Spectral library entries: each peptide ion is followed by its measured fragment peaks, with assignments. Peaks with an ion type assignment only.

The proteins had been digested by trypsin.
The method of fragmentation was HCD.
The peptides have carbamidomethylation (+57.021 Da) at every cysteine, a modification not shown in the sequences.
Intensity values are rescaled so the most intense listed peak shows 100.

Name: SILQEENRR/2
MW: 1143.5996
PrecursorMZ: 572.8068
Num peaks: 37
101.0714 3 imm. Q
112.0875 8 imm. R-NH3
173.1288 100 a2
175.1193 35 y1
201.1237 42 b2
242.1503 13 internal-LQ
258.1094 2 internal-QE
278.6512 1 y4-H2O++
287.6571 3 y4++
296.1981 1 b3-H2O
313.2109 1 y2-H2O
314.2082 9 b3
371.1935 3 internal-LQE
387.1504 2 internal-QEE
407.2022 1 y6-H2O++
407.6942 3 y6-NH3++
416.2079 5 y6++
428.2375 6 y3-NH3
442.2668 1 b4
445.2633 6 y3
464.2365 4 y7-NH3++
472.7495 15 y7++
500.2344 1 internal-LQEE
529.2374 3 internal-EENR
529.2862 1 y8++
556.3000 1 y4-H2O
557.2794 10 y4-NH3
563.8022 1 precursor-H2O++
564.2974 6 precursor-NH3++
686.3222 27 y5-NH3
703.3486 5 y5
813.3953 2 y6-H2O
831.4077 7 y6
927.4648 28 y7-NH3
942.5002 3 a8
944.4920 7 y7
970.4959 5 b8
Estimated confidence: 0.95

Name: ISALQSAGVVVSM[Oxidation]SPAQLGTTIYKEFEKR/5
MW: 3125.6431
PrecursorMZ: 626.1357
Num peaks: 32
101.0713 38 imm. Q
120.0811 90 imm. F
136.0759 97 imm. Y
173.1286 22 a2
175.1192 76 y1
201.1235 39 b2
216.0981 17 internal-SAG
228.1354 12 internal-AGV
244.1655 78 a3
254.1495 39 b3-H2O
256.1655 19 internal-GVV
272.1604 44 b3
297.1555 77 internal-PAQ
303.2144 72 y2
315.1660 15 internal-SAGV
322.1054 13 internal-SM[Oxidation]S
357.2489 15 a4
384.1874 15 internal-SPAQ
385.2451 13 b4
513.3057 14 b5
579.3235 17 y4
686.3671 63 y11++
708.3669 22 y5
728.3934 18 b8
742.9066 49 y12++
798.4267 13 y13-NH3++
827.4599 21 b9
836.4609 23 y6
890.9817 100 y15++
934.4980 49 y16++
999.5267 25 y7
1371.7319 42 y11
Estimated confidence: 0.99